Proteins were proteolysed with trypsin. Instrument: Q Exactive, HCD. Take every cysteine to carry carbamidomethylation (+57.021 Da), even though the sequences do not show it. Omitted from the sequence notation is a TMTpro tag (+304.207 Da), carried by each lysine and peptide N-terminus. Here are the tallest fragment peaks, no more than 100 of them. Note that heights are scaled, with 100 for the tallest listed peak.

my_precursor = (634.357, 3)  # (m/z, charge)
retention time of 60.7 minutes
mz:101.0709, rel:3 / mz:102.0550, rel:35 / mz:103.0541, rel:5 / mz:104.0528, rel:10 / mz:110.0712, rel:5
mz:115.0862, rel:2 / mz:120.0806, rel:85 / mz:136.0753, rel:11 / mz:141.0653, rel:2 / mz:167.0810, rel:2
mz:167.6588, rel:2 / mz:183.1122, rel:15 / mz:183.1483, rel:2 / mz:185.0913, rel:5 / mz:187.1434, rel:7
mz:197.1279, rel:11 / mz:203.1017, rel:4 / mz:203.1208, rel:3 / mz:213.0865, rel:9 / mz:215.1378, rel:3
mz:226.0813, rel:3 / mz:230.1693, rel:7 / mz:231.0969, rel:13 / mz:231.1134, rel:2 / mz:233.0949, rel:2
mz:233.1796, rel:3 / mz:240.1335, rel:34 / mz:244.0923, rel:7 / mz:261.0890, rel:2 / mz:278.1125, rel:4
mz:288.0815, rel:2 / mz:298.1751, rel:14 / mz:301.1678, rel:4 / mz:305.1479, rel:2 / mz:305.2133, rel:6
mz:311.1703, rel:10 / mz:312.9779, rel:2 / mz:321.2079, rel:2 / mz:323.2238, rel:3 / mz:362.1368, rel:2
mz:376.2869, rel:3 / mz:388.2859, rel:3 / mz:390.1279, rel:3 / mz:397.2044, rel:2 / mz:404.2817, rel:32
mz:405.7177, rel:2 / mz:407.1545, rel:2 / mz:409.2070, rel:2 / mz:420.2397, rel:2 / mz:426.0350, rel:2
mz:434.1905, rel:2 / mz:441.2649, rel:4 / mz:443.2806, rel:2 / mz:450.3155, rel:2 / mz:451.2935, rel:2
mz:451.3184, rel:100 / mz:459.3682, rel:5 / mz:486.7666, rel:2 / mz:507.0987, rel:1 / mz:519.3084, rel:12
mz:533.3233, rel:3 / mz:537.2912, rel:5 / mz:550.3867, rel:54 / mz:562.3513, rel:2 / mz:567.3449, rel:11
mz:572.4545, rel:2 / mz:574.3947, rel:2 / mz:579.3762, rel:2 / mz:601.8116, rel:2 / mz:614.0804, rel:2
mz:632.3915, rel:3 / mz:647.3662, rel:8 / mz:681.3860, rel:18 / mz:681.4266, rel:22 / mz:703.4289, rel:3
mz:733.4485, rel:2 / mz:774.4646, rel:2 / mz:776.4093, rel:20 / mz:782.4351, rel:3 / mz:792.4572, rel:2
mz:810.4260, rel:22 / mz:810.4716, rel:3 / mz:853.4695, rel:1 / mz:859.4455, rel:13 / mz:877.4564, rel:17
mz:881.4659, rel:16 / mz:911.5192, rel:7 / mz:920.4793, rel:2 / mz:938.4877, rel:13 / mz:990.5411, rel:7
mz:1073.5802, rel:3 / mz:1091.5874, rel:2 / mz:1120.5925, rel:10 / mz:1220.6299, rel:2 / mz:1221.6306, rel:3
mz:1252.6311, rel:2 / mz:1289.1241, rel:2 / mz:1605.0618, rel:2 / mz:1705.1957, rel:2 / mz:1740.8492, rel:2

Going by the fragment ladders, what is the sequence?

A precursor at m/z 634.357 with charge 3+ means a neutral mass of 1900.049 Da.

y ions: C-terminus first, starting mass water plus a proton (19.018):
y1 451.3184: +432.3006 = K(+304.21)
y2 550.3867: +99.0683 = V
y3 681.4266: +131.0399 = M
y4 810.4716: +129.0450 = E
y5 911.5192: +101.0476 = T
From the final y ion to the whole peptide (MH+): 989.54 = residues left unassigned

b series, reading in from the N-terminus, initial value a proton (1.007):
b1 404.2817: +403.2744 = V with the terminal +304.21
b2 519.3084: +115.0267 = D
b3 647.3662: +128.0578 = Q
b4 776.4093: +129.0431 = E
b5 877.4564: +101.0471 = T
b6 990.5411: +113.0847 = L/I
b7 1091.5874: +101.0463 = T
b8 1220.6299: +129.0425 = E
Taking water and the last b ion from MH+ leaves 662.42 = residues left unassigned

The peptide matched here is VDQETLTEMVK; its mass is calculated as 1900.047 Da. Telling L from I takes more than these masses.

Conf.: 99%
Annotation: 451.3184: y1; 550.3867: y2; 102.0550: immonium E; 404.2817: b1; 681.4266: y3; 776.4093: b4; 877.4564: b5; 859.4455: b5-H2O; 519.3084: b2; 104.0528: immonium M; 647.3662: b3; 990.5411: b6; 911.5192: y5; 305.2133: intact tag; 1073.5802: b7-H2O; 101.0709: immonium Q; 376.2869: a1; 1221.6306: b8 isotope; 810.4716: y4; 1220.6299: b8; 362.1368: int TEM; 1091.5874: b7; 792.4572: y4-H2O